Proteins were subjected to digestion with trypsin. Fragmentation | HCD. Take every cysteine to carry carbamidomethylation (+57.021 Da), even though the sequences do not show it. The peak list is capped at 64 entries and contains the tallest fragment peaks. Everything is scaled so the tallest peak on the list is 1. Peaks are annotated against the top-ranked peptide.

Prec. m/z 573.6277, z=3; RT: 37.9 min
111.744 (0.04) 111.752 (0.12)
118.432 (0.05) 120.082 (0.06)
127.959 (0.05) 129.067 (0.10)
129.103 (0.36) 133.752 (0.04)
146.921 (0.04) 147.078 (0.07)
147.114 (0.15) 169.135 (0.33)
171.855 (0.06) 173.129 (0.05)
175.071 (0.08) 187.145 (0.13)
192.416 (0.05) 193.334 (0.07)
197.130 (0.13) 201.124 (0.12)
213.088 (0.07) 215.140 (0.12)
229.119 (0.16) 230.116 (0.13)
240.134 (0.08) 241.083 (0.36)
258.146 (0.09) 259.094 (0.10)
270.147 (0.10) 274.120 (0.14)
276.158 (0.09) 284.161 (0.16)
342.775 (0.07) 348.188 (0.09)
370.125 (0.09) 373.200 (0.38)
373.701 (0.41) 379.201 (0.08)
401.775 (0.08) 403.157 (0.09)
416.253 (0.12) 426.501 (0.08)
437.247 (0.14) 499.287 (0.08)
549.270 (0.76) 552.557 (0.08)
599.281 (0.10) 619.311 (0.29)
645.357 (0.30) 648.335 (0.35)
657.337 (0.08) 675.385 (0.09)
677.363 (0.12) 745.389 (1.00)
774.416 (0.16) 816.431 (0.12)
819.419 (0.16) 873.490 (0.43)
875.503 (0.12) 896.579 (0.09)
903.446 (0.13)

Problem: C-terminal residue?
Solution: Lysine [K].

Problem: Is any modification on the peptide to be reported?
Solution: Negative.

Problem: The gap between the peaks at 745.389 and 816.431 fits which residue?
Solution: The gap is 71.042, which matches alanine (A), residue mass 71.037.

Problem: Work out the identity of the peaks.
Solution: 147.114 is y1 +K, 276.158 is y2 +E, 549.270 is y4 +SW, 648.335 is y5 +V, 745.389 is y6 +P, 373.200 is y6 2+, 816.431 is y7 +A, 416.253 is b4, 645.357 is b6 +TQ, 903.446 is b8 +EE, 129.103 is y1-H2O, 258.146 is y2-H2O, 499.287 is b5-H2O, 284.161 is internal PVS

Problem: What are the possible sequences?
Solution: KSSLTQEEAPVSWEK
Est. probability: 99%
Runners-up: none close

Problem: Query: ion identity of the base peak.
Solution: mz=745.389; ion=y6; description=the last 6 residues (PVSWEK), charge 1+

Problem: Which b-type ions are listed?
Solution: b4, b6 and b8.

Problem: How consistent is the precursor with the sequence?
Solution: Against the calculated m/z of 573.6247, the error is +5.2 ppm.

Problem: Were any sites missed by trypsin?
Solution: 1 (after K1).